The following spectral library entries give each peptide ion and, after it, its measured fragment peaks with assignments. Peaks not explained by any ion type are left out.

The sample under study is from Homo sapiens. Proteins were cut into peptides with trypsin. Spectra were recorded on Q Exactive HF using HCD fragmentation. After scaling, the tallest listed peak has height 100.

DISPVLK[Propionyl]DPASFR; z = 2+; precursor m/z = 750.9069
120.081	26	immonium F
157.097	7	int SP-CO
169.134	34	int PV-CO
175.119	29	y1
185.092	11	int SP
197.129	23	int PV
201.124	63	a2
229.119	29	b2
284.161	17	int SPV
298.214	7	int LK[Propionyl]
310.213	8	int PVL
316.152	9	b3
413.240	9	int LK[Propionyl]D
577.311	100	y5
593.337	34	y10²⁺
609.361	11	int PVLK[Propionyl]D
692.338	33	y6
876.458	43	y7
989.544	52	y8
1185.666	31	y10
1272.709	9	y11
Reliability: highly likely, 90%

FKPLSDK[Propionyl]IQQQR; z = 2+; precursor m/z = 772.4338
120.081	6	immonium F
175.119	18	y1
183.150	27	int PL-CO
211.144	14	int PL
276.171	18	b2
298.176	6	int PLS
303.179	5	y2
413.203	6	int PLSD
431.238	11	y3
559.296	18	y4
597.324	5	int PLSDK[Propionyl]
625.847	10	y10-H2O²⁺
626.347	12	y10-H2O²⁺+i
634.853	75	y10²⁺
672.380	15	y5
698.898	10	y11²⁺
763.424	6	precursor-H2O²⁺
763.918	7	precursor-NH3²⁺
856.500	20	y6
971.527	13	y7
1058.562	56	y8
1171.649	14	y9
1268.700	100	y10
Reliability: highly likely, 90%

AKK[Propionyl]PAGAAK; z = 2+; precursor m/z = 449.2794
70.066	4	immonium P
84.082	31	immonium K-NH3
129.103	100	y1-H2O
130.087	11	y1-NH3
147.113	18	y1
169.097	3	int PA
183.113	4	b2-NH3
200.140	19	b2
218.150	10	y2
226.119	4	int PAG
289.188	2	y3
297.156	12	int PAGA
346.210	9	y4
349.715	7	y7²⁺
353.221	3	int K[Propionyl]PA
366.251	12	b3-H2O
368.193	9	int PAGAA
384.261	30	b3
413.762	9	y8²⁺
417.244	5	y5
514.299	71	y6
680.411	6	b7
698.422	26	y7
Reliability: highly likely, 90%

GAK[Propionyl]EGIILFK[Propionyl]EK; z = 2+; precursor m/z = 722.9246
120.081	8	immonium F
129.067	8	b2
129.103	13	y1-H2O
147.113	8	y1
256.166	7	int AK[Propionyl]
258.144	10	y2-H2O
276.157	9	y2
286.176	13	int K[Propionyl]E-CO
296.161	14	b3-NH3
313.187	100	b3
314.174	30	int K[Propionyl]E
332.198	8	int FK[Propionyl]
371.192	11	int K[Propionyl]EG
442.230	13	b4
445.283	7	int LFK[Propionyl]
460.277	44	y3
499.253	7	b5
607.345	53	y4
612.337	7	b6
720.430	50	y5
833.513	65	y6
946.607	16	y7
1003.620	82	y8
1114.650	10	y9-H2O
1132.663	60	y9
Reliability: highly likely, 90%

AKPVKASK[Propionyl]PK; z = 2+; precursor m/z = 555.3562
84.082	16	immonium K-NH3
129.103	92	y1-H2O
147.113	3	y1
169.134	19	int PV-CO
197.129	11	int PV
200.140	17	b2
226.156	3	y2-H2O
244.166	12	y2
325.224	4	int KPV
357.729	12	y6²⁺
407.264	4	y7²⁺
428.289	4	y3
455.790	100	y8²⁺
515.326	6	y4
519.840	6	y9²⁺
586.357	18	y5
667.414	12	int PVKASK[Propionyl]
714.453	31	y6
813.530	9	y7
910.575	53	y8
Reliability: highly likely, 90%